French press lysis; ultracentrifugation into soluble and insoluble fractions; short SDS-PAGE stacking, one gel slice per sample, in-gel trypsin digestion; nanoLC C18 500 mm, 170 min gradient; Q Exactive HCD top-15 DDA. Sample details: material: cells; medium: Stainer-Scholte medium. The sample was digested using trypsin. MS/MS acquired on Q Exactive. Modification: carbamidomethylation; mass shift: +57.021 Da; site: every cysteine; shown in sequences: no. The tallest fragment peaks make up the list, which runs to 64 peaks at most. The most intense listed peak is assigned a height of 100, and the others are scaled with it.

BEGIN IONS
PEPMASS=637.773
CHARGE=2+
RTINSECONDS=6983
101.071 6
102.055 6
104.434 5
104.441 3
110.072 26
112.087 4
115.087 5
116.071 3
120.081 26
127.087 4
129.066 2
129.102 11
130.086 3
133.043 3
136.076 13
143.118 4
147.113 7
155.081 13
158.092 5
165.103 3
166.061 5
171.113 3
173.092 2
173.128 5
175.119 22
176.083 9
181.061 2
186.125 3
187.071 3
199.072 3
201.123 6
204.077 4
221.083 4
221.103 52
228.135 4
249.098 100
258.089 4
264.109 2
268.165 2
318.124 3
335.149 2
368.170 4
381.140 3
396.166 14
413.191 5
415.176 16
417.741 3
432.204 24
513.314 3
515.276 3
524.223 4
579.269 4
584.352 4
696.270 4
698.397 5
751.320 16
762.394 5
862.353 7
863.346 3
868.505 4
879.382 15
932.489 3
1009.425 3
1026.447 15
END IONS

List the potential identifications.
[Gln->pyro-Glu]-QHFQDGFPCR
Reliability: confident, 99%
Lower-ranked matches: -

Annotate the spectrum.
{"imm. Q": 101.071, "imm. H": 110.072, "imm. R-NH3": 112.087, "imm. F": 120.081, "imm. C(cam)": 133.043, "y1-NH3": 158.092, "y1": 175.119, "a2": 221.103, "b2": 249.098, "internal PC": 258.089, "y2-NH3": 318.124, "y2": 335.149, "a3": 368.170, "b3": 396.166, "internal HFQ": 413.191, "y3-NH3": 415.176, "y3": 432.204, "b4": 524.223, "y4": 579.269, "b6": 696.270, "y6": 751.320, "y7-NH3": 862.353, "y7": 879.382, "y8-NH3": 1009.425, "y8": 1026.447}